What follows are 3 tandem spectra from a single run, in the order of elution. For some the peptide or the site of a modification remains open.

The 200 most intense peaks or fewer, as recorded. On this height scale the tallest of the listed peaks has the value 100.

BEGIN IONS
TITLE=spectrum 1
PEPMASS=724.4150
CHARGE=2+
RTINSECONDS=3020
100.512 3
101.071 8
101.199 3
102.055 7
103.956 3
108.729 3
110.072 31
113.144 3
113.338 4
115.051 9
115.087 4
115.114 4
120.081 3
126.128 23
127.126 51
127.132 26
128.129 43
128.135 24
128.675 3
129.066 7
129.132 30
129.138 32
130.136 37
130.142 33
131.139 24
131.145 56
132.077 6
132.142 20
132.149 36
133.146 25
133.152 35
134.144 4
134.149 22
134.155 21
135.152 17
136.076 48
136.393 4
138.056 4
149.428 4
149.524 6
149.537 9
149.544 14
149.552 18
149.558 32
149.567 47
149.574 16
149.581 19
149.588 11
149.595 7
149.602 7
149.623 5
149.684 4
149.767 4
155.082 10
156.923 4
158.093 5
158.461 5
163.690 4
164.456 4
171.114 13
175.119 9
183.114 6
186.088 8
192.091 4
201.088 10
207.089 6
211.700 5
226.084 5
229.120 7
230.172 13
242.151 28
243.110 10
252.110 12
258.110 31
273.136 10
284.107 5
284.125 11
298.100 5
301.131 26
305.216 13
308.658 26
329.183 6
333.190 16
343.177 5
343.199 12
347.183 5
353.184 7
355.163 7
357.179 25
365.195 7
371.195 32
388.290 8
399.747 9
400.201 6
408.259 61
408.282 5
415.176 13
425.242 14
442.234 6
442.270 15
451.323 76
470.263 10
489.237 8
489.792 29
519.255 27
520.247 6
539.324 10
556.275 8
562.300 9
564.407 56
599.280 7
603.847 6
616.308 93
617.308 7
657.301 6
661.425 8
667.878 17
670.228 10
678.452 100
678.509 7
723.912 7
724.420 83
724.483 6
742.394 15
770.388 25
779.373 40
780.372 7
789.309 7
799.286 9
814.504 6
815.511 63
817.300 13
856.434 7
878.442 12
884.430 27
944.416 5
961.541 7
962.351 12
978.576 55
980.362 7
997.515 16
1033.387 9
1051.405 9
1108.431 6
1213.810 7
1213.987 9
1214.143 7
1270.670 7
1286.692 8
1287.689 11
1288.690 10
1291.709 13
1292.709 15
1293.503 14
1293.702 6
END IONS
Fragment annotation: y1 +K[+304.2071] 451.323, y2 +L 564.407, y3 +N 678.452, y4 +H 815.511, y5 +Y 978.576, y5²⁺ 489.792, y6²⁺ +V 539.324, y7²⁺ +E 603.847, y9²⁺ +GA 667.878, b2 +IG 171.114, b3 +A 242.151, b4 +E 371.195, b5 +V 470.263, b7 +YH 770.388, b8 +N 884.430, b9 +L 997.515, y3-NH3 661.425, y5-NH3 961.541, b4-H2O 353.184, a4 343.199, a5 442.270, a7 742.394, a8 856.434, prec²⁺ 724.420, int. GAE 258.110, int. GAEV 357.179, int. HNL 365.195, int. VYH 400.201, int. YHN 415.176, Imm-E 102.055, Imm-H 110.072, Imm-Y 136.076, cleaved tag 305.216, tag reporter 126.128, tag reporter 127.126, tag reporter 127.132, tag reporter 128.129, tag reporter 128.135, tag reporter 129.132, tag reporter 129.138, tag reporter 130.136, tag reporter 130.142, tag reporter 131.139, tag reporter 131.145, tag reporter 132.142, tag reporter 132.149, tag reporter 133.146, tag reporter 133.152, tag reporter 134.144, tag reporter 134.149, tag reporter 134.155, tag reporter 135.152
Candidate peptides:
1. IGAEVYHNLK[+304.2071] | 0.99

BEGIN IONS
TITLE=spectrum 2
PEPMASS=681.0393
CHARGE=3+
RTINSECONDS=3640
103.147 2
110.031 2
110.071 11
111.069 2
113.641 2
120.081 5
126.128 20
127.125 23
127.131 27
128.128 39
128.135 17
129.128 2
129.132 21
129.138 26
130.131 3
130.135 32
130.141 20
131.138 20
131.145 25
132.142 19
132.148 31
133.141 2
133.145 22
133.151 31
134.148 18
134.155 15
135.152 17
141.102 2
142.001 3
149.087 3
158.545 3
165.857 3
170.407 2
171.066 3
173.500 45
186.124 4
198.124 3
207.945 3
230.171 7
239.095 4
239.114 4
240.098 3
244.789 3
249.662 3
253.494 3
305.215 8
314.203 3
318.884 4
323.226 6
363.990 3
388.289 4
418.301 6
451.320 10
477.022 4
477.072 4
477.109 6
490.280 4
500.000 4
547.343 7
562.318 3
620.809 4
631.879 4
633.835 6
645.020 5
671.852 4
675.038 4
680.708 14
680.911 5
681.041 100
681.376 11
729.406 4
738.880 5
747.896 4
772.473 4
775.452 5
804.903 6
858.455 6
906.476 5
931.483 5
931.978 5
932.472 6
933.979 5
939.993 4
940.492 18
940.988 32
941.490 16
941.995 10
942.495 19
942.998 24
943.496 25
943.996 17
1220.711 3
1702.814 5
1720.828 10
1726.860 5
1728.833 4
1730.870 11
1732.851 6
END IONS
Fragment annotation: y1 +K[+304.2071] 451.320, y5²⁺ 490.280, y8²⁺ +ATD 633.835, y10²⁺ +VQ[+0.9840] 747.896, b1 +[+304.2071]-L 418.301, b2 +E 547.343, b4 +VQ[+0.9840] 775.452, b10²⁺ 738.880, prec-H2O³⁺ 675.038, prec³⁺ 681.041, cleaved tag 305.215, tag reporter 126.128, tag reporter 127.125, tag reporter 127.131, tag reporter 128.128, tag reporter 128.135, tag reporter 129.128, tag reporter 129.132, tag reporter 129.138, tag reporter 130.131, tag reporter 130.135, tag reporter 130.141, tag reporter 131.138, tag reporter 131.145, tag reporter 132.142, tag reporter 132.148, tag reporter 133.141, tag reporter 133.145, tag reporter 133.151, tag reporter 134.148, tag reporter 134.155, tag reporter 135.152, prec³⁺ isotope 681.376
Candidate peptides:
1. [+304.2071]-LEVQ[+0.9840]ATDREENK[+304.2071] | 0.70

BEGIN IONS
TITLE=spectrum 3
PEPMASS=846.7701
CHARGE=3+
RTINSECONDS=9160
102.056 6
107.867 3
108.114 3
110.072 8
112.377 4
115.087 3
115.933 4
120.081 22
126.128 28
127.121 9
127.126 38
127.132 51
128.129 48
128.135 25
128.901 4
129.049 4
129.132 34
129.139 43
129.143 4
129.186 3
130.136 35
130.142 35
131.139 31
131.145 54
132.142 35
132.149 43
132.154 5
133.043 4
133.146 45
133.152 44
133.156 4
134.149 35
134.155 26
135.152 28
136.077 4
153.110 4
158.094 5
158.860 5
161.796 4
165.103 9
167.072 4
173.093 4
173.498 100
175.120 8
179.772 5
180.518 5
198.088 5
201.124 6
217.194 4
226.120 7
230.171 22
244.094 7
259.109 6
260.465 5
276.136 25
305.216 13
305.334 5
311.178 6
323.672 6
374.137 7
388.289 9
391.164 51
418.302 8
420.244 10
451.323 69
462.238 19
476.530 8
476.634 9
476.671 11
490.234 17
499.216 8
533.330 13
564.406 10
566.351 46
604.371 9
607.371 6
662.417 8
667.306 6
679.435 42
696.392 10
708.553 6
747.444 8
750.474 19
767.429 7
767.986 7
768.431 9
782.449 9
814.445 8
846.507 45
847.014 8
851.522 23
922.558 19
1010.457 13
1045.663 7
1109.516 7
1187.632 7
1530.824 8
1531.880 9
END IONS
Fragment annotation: y1 +K[+304.2071] 451.323, y2 +D 566.351, y3 +L 679.435, y4 +A 750.474, y5 +T 851.522, y6 +A 922.558, b2 +FQ 276.136, b3 +D 391.164, b4 +V 490.234, y14-NH3²⁺ 767.429, b2-NH3 259.109, b3-NH3 374.137, a4 462.238, int. AT 173.093, int. TV 201.124, int. QD 244.094, int. PSAGGE 499.216, Imm-E 102.056, Imm-F 120.081, cleaved tag 305.216, tag reporter 126.128, tag reporter 127.121, tag reporter 127.126, tag reporter 127.132, tag reporter 128.129, tag reporter 128.135, tag reporter 129.132, tag reporter 129.139, tag reporter 129.143, tag reporter 130.136, tag reporter 130.142, tag reporter 131.139, tag reporter 131.145, tag reporter 132.142, tag reporter 132.149, tag reporter 132.154, tag reporter 133.146, tag reporter 133.152, tag reporter 133.156, tag reporter 134.149, tag reporter 134.155, tag reporter 135.152
Candidate peptides:
1. FQDVPSAGGESVAGGGTVATALDK[+304.2071] | 0.90

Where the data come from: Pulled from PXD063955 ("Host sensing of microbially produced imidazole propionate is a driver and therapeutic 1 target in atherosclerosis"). Organism: Mus musculus. For digestion, trypsin was used. Measured on Orbitrap Fusion (HCD).